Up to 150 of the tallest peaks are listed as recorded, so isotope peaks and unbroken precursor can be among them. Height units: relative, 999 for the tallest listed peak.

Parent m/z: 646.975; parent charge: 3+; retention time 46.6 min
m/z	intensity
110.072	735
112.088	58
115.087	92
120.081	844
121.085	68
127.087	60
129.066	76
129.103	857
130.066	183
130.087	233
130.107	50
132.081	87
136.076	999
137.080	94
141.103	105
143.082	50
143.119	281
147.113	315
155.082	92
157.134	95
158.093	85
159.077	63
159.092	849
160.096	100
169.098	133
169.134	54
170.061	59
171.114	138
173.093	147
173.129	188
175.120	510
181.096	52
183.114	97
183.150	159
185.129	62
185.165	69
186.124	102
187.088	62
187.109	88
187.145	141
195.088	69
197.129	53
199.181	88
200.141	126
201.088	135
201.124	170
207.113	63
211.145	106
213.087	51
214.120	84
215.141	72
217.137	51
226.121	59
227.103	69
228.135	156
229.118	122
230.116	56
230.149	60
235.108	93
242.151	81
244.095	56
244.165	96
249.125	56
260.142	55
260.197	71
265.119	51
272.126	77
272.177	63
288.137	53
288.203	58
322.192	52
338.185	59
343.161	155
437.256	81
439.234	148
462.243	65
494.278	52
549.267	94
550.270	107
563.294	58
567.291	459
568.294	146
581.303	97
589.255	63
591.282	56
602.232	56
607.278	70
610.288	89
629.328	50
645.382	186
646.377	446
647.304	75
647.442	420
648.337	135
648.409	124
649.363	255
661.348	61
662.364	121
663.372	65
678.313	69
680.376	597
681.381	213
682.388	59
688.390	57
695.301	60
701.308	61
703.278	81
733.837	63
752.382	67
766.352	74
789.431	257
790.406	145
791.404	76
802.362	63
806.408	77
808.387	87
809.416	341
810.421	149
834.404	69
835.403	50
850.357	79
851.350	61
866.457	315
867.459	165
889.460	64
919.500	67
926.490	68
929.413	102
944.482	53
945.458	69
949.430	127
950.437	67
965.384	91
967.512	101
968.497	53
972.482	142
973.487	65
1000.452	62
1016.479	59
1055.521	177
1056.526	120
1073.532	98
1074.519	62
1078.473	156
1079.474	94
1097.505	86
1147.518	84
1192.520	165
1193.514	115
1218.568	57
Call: AEAALQHAMAHLEDEFR [99%]
PTMs: none
Chemical formula: C83H127N25O27S
Monoisotopic mass: 1937.9054 Da
Matched intensity: 17%
Bond coverage: 12 of 16
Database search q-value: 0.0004
Order not shown by the fragments: A1-E2, L5-Q6, A10-H11, E13-D14
Identified fragments: 120.081: imm F | 110.072: imm H | 175.120: y1 | 343.161: b4 | 173.093: a2 | 201.088: b2 | 808.387: y6 | 158.093: y1-NH3 | 1147.518: y9 | 272.126: b3 | 678.313: y11++ | 834.404: y14++ | 121.085: imm F iso1 | 733.837: y12-NH3++ | 695.301: y5 | 1016.479: y8 | 226.121: y3++ | 112.088: imm R-NH3 | 1218.568: y10 | 322.192: y2

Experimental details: The digestion used trypsin. Fragmentation method: HCD.